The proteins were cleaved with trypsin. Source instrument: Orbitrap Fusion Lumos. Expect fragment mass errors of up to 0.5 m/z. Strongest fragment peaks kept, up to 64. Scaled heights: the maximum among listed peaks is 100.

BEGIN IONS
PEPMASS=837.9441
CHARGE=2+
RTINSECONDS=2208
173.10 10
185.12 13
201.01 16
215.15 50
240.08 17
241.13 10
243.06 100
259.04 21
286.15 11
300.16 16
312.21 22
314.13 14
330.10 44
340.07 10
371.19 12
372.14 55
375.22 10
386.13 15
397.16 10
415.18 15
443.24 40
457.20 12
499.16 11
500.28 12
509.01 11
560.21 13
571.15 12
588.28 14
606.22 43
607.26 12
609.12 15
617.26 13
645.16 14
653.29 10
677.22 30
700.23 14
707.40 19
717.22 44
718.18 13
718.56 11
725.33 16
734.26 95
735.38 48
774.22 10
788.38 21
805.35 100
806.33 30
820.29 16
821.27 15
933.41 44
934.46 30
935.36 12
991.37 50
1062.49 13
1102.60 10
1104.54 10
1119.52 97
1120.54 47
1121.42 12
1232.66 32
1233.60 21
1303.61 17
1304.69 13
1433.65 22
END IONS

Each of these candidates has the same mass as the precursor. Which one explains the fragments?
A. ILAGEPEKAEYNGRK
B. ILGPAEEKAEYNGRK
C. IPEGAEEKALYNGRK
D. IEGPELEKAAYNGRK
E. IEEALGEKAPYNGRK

Selected: E, IEEALGEKAPYNGRK.

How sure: 99%
Fragment matches:
ion	m/z
y6	734.26
y7 +A	805.35
y8 +K	933.41
y9 +E	1062.49
y10 +G	1119.52
y10(2+)	560.21
y11 +L	1232.66
y11(2+)	617.26
y12 +A	1303.61
b2 +IE	243.06
b3 +E	372.14
b4 +A	443.24
y2-NH3	286.15
y4-NH3	457.20
y7-NH3	788.38
a2	215.15
a4	415.18
y13(2+) or y6-NH3	717.22
y6+i	735.38
y7+i	806.33
y8+i	934.46
y10+i	1120.54
y11+i	1233.60
y12+i	1304.69